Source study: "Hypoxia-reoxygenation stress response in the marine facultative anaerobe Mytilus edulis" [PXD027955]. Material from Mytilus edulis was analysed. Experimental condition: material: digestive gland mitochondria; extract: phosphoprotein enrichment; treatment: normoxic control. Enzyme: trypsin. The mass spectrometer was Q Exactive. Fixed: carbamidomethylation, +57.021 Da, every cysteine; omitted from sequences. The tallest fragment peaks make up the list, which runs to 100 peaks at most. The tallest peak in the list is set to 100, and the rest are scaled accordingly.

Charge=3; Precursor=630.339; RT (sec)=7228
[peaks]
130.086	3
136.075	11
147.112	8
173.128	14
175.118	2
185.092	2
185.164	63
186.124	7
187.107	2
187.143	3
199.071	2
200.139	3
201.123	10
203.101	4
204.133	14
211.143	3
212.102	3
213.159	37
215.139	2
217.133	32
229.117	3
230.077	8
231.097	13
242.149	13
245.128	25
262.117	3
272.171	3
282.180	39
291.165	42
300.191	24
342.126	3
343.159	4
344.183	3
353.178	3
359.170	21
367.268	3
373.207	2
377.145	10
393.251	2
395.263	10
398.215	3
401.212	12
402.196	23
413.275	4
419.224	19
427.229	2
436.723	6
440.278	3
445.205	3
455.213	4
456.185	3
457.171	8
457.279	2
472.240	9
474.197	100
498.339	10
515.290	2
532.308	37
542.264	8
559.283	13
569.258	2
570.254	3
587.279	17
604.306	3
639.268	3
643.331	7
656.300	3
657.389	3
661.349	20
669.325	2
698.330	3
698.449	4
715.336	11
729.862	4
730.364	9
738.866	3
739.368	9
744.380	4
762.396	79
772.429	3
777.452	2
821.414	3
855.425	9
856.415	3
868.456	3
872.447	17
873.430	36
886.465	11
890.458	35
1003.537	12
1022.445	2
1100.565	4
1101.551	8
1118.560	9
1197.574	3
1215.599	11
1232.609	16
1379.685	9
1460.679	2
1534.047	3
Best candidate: IVSLPFNDLQTELQSGK
Assignment confidence: secure, 99%
Not ruled out: n/a
Modifications: none
Elemental formula: C84H137N21O28
Monoisotopic mass: 1887.9942 Da
Intensity explained: 82%
Bond coverage: 15 of 16
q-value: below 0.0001
Order not fixed by the main ion series: I1-V2
Explained peaks:
* 130.086 = y1-NH3
* 147.112 = y1
* 173.128 = int(SL-CO)
* 185.164 = a2
* 186.124 = y2-H2O
* 187.107 = y2-NH3
* 201.123 = int(SL)
* 203.101 = int(TE-CO)
* 204.133 = y2
* 211.143 = int(LP)
* 213.159 = b2
* 217.133 = int(PF-CO)
* 229.117 = int(DL)
* 230.077 = int(ND)
* 231.097 = int(TE)
* 242.149 = int(LQ)
* 245.128 = int(PF)
* 262.117 = int(FN)
* 282.180 = b3-H2O
* 291.165 = y3
* 300.191 = b3
* 343.159 = int(NDL)
* 344.183 = int(TEL)
* 359.170 = int(PFN)
* 377.145 = int(FND)
* 395.263 = b4-H2O
* 401.212 = y4-H2O
* 402.196 = y4-NH3
* 413.275 = b4
* 419.224 = y4
* 436.723 = y8-H2O^2
* 472.240 = int(LQTE)
* 474.197 = int(PFND)
* 532.308 = y5
* 587.279 = int(PFNDL)
* 657.389 = b6
* 661.349 = y6
* 715.336 = int(PFNDLQ)
* 729.862 = y13-H2O^2
* 738.866 = y13^2
* 744.380 = y7-H2O
* 762.396 = y7
* 868.456 = b8-H2O
* 872.447 = y8-H2O
* 873.430 = y8-NH3
* 886.465 = b8
* 890.458 = y8
* 1003.537 = y9
* 1100.565 = y10-H2O
* 1118.560 = y10
* 1232.609 = y11
* 1379.685 = y12